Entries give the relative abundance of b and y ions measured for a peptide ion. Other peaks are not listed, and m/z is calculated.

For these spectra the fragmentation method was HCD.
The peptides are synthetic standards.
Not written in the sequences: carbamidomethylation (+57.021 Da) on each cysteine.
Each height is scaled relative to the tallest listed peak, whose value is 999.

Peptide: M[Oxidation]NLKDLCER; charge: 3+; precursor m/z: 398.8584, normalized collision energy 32
464.1922;999 (y3)
692.3032;956 (y5)
175.1190;945 (y1)
577.2762;671 (y4)
304.1616;504 (y2)
410.7027;253 (y6++)
820.3982;133 (y6)
262.0856;131 (b2)
467.2448;94 (y7++)
524.2662;49 (y8++)
232.5997;47 (y3++)
375.1697;29 (b3)

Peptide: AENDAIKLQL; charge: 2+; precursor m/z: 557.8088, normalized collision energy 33
201.0870;999 (b2)
501.3395;859 (y4)
614.4236;539 (y5)
914.5306;411 (y8)
685.4607;409 (y6)
132.1019;287 (y1)
800.4876;248 (y7)
855.4570;222 (b8)
501.1940;199 (b5)
430.1569;183 (b4)
260.1605;175 (y2)
373.2445;137 (y3)
315.1299;134 (b3)
614.2780;132 (b6)
983.5156;95 (b9)
742.3730;56 (b7)
457.7689;38 (y8++)

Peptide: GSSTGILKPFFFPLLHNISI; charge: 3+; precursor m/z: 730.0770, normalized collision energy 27
906.5407;999 (y8)
219.1339;555 (y2)
1135.6146;366 (b11)
453.7740;310 (y8++)
132.1019;279 (y1)
985.5486;245 (b18++)
1282.6830;200 (b12)
583.3198;195 (y5)
928.5453;178 (y16++)
1444.7987;173 (y12)
1053.6091;144 (y9)
696.4039;114 (y6)
527.3082;113 (y9++)
843.4925;109 (y14++)
809.4880;90 (y7)
988.5462;84 (b10)
616.3301;78 (b7)
979.0691;76 (y17++)
145.0608;75 (b2)
786.9505;73 (y13++)
871.9850;69 (b16++)
722.9030;66 (y12++)
110.0706;66 (Imm-H)
900.0345;64 (y15++)
503.2460;59 (b6)
1029.0646;54 (b19++)
674.3766;51 (y11++)
803.4556;44 (b15++)
1572.8937;38 (y13)
446.2609;29 (y4)

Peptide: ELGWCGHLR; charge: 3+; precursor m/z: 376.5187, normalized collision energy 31
642.3140;999 (y5)
482.2834;590 (y4)
321.6606;528 (y5++)
175.1190;243 (y1)
288.2030;208 (y2)
443.2111;183 (y7++)
425.2619;149 (y3)
213.1346;113 (y3++)
241.6453;85 (y4++)
414.7003;57 (y6++)
885.4148;9 (y7)
243.1339;9 (b2)

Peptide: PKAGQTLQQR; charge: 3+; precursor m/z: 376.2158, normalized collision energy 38
431.2361;999 (y3)
175.1190;634 (y1)
303.1775;312 (y2)
544.3202;245 (y4)
226.1550;181 (b2)
645.3679;125 (y5)
297.1921;55 (b3)
583.3198;46 (b6)

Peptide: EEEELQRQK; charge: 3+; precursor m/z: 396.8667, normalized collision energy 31
336.7112;999 (y5++)
559.3311;865 (y4)
465.7538;597 (y7++)
431.2725;564 (y3)
672.4152;537 (y5)
401.2325;408 (y6++)
147.1128;322 (y1)
280.1692;312 (y4++)
259.0925;282 (b2)
801.4577;64 (y6)